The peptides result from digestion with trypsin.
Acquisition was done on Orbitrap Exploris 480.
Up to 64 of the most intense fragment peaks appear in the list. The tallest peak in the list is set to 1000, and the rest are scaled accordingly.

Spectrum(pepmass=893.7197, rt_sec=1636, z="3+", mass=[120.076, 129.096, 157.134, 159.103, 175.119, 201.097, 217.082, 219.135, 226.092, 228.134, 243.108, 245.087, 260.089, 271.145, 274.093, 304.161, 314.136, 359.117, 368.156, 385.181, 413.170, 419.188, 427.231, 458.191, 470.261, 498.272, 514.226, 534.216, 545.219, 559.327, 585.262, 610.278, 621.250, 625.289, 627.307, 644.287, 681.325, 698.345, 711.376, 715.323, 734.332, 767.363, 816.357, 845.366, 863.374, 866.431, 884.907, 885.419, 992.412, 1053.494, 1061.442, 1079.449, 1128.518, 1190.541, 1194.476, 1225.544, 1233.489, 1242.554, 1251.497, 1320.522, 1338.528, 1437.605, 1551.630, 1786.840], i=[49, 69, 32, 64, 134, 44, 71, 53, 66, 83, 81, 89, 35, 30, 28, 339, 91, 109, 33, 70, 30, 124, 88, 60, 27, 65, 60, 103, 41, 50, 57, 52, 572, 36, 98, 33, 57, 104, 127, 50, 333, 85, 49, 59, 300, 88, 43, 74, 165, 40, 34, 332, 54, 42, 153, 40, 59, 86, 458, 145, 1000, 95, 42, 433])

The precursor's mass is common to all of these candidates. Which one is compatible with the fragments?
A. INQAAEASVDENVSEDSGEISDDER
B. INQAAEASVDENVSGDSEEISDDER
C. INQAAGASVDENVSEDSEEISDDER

INQAAEASVDENVSGDSEEISDDER, choice B.

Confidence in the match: 0.99
Explained peaks: 175.119 is y1; 217.082 is int(SE); 228.134 is b2; 243.108 is int(NQ); 260.089 is int(SGD); 304.161 is y2; 359.117 is int(DEN); 385.181 is int(NQAA); 419.188 is y3; 427.231 is b4; 458.191 is int(VDEN); 498.272 is b5; 534.216 is y4; 610.278 is b6-NH3; 621.250 is y5; 627.307 is b6; 681.325 is b7-NH3; 698.345 is b7; 734.332 is y6; 767.363 is b8-H2O; 845.366 is y7-H2O; 863.374 is y7; 866.431 is b9-H2O; 992.412 is y8; 1061.442 is y9-H2O; 1079.449 is y9; 1128.518 is b11; 1194.476 is y10; 1225.544 is b12-NH3; 1233.489 is y11-H2O; 1242.554 is b12; 1251.497 is y11; 1320.522 is y12-H2O; 1338.528 is y12; 1437.605 is y13; 1551.630 is y14